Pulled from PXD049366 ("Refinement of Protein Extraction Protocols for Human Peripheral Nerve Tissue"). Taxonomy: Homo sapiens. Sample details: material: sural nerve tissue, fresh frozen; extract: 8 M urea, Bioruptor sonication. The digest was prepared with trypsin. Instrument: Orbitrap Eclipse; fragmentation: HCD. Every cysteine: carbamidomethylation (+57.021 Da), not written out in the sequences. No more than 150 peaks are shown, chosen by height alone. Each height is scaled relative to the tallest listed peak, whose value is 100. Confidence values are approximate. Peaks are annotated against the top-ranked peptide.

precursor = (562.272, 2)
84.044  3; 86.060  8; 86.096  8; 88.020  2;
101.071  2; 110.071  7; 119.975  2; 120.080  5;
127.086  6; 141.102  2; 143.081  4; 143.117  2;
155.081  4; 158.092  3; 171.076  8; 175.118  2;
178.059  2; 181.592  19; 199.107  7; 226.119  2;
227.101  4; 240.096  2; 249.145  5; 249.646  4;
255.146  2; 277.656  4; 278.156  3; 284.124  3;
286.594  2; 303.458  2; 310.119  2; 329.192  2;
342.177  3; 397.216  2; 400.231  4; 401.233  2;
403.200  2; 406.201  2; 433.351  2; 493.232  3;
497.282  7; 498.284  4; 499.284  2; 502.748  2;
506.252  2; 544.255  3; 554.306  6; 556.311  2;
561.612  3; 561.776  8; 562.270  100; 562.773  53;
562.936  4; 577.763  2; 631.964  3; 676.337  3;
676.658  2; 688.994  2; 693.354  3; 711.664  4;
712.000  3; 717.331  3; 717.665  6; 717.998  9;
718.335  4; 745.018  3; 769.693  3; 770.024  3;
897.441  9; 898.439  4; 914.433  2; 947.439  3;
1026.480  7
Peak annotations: [(84.04, "imm(E-H2O)"), (86.10, "imm(L/I)"), (120.08, "imm(F)"), (158.09, "y_1-NH3"), (175.12, "y_1"), (199.11, "a_2"), (227.10, "b_2"), (284.12, "b_3"), (406.20, "y_4"), (493.23, "y_5"), (562.27, "precursor^2"), (562.77, "precursor^2 isotope"), (693.35, "y_7"), (718.34, "b_7"), (897.44, "y_9"), (898.44, "y_9 isotope"), (1026.48, "y_10")]
Likeliest peptide: PEGFSLSSSGR
Confidence: 0.99
Competing matches: none found
Elemental formula: C47H74N14O18 | Monoisotopic mass: 1122.5306 Da | Intensity explained: 52% | Cleavages seen: 7 of 10 | Protein's organism: Homo sapiens | Order not shown by the fragments: S5-L6, S8-G10